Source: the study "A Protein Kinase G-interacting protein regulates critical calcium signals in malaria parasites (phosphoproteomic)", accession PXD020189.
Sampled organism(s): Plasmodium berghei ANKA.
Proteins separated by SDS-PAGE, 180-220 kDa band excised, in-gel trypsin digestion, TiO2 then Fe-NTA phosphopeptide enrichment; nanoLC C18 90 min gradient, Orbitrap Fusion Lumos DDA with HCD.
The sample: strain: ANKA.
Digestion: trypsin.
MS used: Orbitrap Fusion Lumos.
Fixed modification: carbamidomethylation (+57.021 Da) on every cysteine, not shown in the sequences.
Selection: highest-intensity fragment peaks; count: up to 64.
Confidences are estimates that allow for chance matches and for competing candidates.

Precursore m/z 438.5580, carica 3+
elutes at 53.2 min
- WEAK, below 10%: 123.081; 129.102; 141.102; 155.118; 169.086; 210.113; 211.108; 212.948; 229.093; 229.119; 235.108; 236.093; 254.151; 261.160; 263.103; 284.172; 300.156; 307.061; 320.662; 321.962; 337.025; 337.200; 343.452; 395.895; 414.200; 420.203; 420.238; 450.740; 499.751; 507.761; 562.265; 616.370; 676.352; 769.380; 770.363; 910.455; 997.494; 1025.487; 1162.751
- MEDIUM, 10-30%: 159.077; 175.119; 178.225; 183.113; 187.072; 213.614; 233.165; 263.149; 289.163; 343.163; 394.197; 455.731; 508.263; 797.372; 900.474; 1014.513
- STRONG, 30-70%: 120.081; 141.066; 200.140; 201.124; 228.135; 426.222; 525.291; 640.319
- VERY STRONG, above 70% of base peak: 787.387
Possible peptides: {"ADINIFDVHNR": "secure, 99%"}
Modified residues: none
Chemical formula: C57H88N18O18
Precursor error: -0.2 ppm
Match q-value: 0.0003
Protein's organism: Plasmodium berghei
Annotation:
y6	787.387
int(IN-CO)	200.140
y4	525.291
y5	640.319
Imm-F	120.081
int(IN)	228.135
y3	426.222
int(DI-CO)	201.124
y6 2+	394.197
a2	159.077
b2	187.072
y2	289.163
y7	900.474
y4 2+	263.149
y1	175.119
y3 2+	213.614
int(IF-CO)	233.165
y4-NH3	508.263
y8	1014.513
int(DIN)	343.163
int(DI)	229.119
y8 2+	507.761
y7 2+	450.740
y5 2+	320.662
int(FD)	263.103
int(FD-CO)	235.108
y6-NH3	770.363
int(IF)	261.160
y8-NH3	997.494
y6-H2O	769.380
b3	300.156
b4	414.200